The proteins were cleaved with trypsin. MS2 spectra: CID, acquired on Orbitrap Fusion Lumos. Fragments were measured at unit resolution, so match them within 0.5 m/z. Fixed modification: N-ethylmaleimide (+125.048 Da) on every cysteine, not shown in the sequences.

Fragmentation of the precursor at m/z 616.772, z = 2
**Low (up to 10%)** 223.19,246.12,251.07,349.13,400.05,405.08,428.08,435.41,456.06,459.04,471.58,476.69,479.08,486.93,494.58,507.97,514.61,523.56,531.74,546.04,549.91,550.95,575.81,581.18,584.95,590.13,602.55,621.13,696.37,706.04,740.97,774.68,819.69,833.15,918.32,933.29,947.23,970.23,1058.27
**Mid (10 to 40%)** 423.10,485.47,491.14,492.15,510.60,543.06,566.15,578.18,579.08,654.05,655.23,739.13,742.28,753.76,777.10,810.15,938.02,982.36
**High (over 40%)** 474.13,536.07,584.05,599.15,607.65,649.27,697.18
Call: GCHILPSHDE (secure)
PTMs: only the fixed ones | Calculated mass: 1231.5292 Da | Bonds covered: 8 of 9 | Cleavage: one end was not made by the enzyme
Peak labels: y6^2 349.13, y3 400.05, b3-18 405.08, b3 423.10, y8^2 474.13, y4 486.93, a4 507.97, b4 536.07, b9^2 543.06, y5-18 566.15, y5 584.05, y5+i 584.95, precursor-18^2 607.65, b5 649.27, y6 697.18, y7 810.15, b7 833.15, y8 947.23, b8 970.23